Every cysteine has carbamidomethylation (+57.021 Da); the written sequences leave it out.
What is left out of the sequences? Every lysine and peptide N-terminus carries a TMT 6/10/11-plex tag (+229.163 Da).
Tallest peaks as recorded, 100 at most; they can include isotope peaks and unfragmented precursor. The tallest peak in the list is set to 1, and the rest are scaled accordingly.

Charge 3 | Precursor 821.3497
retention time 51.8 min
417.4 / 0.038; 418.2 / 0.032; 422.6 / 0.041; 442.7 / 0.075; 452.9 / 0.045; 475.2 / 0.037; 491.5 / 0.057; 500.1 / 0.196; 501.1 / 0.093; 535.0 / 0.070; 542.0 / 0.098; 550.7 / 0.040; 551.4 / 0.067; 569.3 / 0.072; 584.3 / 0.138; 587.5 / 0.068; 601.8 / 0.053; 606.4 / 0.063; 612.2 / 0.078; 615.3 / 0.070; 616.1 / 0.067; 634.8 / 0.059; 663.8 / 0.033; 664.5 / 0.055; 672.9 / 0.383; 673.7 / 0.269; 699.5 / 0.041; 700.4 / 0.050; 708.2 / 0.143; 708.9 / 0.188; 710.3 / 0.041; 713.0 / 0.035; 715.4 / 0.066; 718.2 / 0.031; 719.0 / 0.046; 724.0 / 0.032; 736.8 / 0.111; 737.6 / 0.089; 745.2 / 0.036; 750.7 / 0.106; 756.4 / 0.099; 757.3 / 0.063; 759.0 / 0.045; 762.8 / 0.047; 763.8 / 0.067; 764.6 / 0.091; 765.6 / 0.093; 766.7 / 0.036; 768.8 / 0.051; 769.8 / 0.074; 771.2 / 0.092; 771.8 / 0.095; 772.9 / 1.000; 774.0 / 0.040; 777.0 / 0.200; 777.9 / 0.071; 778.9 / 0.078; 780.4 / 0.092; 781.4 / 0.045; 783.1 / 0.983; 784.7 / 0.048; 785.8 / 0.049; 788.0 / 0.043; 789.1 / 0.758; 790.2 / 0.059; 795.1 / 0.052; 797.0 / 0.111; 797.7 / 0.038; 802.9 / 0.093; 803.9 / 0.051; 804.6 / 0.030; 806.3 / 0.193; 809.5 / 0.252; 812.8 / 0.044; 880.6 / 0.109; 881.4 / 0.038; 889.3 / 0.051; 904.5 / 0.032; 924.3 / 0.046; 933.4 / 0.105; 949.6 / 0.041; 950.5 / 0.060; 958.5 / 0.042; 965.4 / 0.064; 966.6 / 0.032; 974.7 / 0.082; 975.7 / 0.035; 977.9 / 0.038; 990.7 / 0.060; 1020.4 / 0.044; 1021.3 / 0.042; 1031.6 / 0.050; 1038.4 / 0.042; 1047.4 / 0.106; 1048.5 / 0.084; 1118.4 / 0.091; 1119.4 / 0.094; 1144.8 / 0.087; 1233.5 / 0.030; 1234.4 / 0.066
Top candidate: SASHSGQDTEDAGSSMS[Phospho]TLER [55%] or SASHSGQDTEDAGSSMST[Phospho]LER [35%] or SASHSGQDTEDAGSS[Phospho]MSTLER [5%]
The doubt is over which residue is modified.
Protein: Netrin receptor DCC (Dcc, P70211)
Position in protein: 1202-1222
Organism: Mus musculus
Neutral mass: 2461.027 Da
Fragment ions (best match):
y9: 1047.4
y10: 1118.4
y11: 1233.5
b6: 756.4
b11++: 672.9
b12++: 708.2
b13++: 736.8
b14++: 780.4
b20++: 1144.8
y5-H3PO4: 587.5
b16-H2O++: 880.6
b18-H3PO4++: 974.7
a4: 584.3
b8++ or y4-H2O: 500.1
p-H3PO4+++: 789.1
b6 isotope: 757.3
y9 isotope: 1048.5

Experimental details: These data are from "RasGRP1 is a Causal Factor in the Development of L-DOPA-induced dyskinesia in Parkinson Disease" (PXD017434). Biological source: Mus musculus. Recorded for this sample: material: striatum; treatment: L-DOPA; extract: phosphopeptide enrichment (Fe-NTA). The protease used was trypsin. Instrument: Orbitrap Fusion; fragmentation: CID. Expect fragment mass errors of up to 0.5 m/z.